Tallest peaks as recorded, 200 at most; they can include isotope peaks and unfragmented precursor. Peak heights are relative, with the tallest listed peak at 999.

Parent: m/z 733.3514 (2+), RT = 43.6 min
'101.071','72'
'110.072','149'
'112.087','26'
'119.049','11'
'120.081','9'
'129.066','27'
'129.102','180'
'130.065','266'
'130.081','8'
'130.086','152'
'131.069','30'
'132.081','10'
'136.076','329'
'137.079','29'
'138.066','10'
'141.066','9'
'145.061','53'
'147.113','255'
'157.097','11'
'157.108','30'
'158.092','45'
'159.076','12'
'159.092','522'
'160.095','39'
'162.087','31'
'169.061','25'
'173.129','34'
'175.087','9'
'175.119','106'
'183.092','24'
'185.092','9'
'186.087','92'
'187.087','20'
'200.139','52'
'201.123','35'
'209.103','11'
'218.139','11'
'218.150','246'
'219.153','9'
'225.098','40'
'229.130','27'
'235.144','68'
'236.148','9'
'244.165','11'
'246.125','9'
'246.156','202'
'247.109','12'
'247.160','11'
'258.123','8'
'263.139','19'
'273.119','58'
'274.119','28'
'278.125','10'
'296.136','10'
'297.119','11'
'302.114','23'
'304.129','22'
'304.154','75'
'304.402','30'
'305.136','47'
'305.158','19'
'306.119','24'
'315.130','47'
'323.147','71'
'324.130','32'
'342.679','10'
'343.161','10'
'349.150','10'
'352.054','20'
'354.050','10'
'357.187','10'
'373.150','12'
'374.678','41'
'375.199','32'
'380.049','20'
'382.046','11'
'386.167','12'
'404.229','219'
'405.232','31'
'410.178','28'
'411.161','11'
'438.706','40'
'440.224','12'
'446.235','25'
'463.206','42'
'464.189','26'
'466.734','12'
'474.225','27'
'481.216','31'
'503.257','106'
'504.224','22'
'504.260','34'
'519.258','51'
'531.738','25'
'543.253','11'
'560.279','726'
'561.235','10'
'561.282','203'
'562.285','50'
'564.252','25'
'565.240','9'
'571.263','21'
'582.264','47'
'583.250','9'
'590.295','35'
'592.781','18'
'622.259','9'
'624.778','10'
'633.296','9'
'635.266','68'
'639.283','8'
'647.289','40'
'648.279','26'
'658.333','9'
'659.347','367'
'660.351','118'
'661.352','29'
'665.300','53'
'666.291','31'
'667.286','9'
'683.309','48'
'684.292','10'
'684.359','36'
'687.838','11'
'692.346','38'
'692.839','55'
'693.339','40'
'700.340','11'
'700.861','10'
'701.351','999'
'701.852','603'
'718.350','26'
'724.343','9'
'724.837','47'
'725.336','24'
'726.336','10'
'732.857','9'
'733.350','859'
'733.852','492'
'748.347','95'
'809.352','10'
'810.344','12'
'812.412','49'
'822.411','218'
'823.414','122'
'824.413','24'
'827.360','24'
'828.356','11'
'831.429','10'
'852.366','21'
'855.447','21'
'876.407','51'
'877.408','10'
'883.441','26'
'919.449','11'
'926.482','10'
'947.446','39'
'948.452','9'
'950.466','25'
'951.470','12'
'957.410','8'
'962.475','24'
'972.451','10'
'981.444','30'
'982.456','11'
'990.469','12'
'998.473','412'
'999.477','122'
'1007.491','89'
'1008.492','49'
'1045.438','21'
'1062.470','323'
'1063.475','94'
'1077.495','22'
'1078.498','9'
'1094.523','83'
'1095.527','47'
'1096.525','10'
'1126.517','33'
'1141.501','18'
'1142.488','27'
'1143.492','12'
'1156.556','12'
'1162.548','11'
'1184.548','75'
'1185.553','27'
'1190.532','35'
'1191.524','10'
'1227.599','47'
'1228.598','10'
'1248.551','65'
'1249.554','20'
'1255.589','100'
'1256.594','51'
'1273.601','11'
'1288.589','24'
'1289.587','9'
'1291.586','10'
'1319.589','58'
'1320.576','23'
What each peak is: 147.11 y1 +K, 218.15 y2 +A, 404.23 y3 +W, 519.26 y4 +D, 590.30 y5 +A, 718.35 y6 +Q, 831.43 y7 +I, 962.48 y8 +M, 1162.55 y10 +AE, 504.22 b4, 635.27 b5 +M, 748.35 b6 +I, 374.68 b6^2, 876.41 b7 +Q, 438.71 b7^2, 947.45 b8 +A, 474.23 b8^2, 1062.47 b9 +D, 531.74 b9^2, 1248.55 b10 +W, 624.78 b10^2, 1319.59 b11 +A, 129.10 y1-H2O, 130.09 y1-NH3, 200.14 y2-H2O, 201.12 y2-NH3, 700.34 y6-H2O, 1291.59 y11-H2O, 440.22 b4-CH4SO, 571.26 b5-CH4SO, 812.41 b7-CH4SO, 883.44 b8-CH4SO, 998.47 b9-CH4SO, 1045.44 b9-NH3, 1184.55 b10-CH4SO, 1255.59 b11-CH4SO, 919.45 a8, 701.35 parent-CH4SO^2, 724.34 parent-H2O^2, 724.84 parent-NH3^2, 733.35 parent^2, 315.13 int. QAD, 373.15 int. ADW, 101.07 imm Q, 112.09 imm R-NH3, 159.09 imm W, 160.10 imm W+i, 219.15 y2+i, 405.23 y3+i, 701.85 parent-CH4SO^2+i, 725.34 parent-NH3^2+i, 733.85 parent^2+i, 877.41 b7+i, 948.45 b8+i, 999.48 b9-CH4SO+i, 1063.48 b9+i, 1185.55 b10-CH4SO+i, 1249.55 b10+i, 1256.59 b11-CH4SO+i
Possible peptides:
1. RM(ox)AEMIQADWAK	0.98
Formula: C62H100N18O19S2
Calculated mass: 1464.6854 Da
Backbone bonds with an ion: 9 of 11
Precursor neutral mass: 1464.688 Da
Order taken from the database: R1-M2, A3-E4

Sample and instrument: Digestion enzyme: trypsin. Spectra from Q Exactive HF, fragmentation method HCD.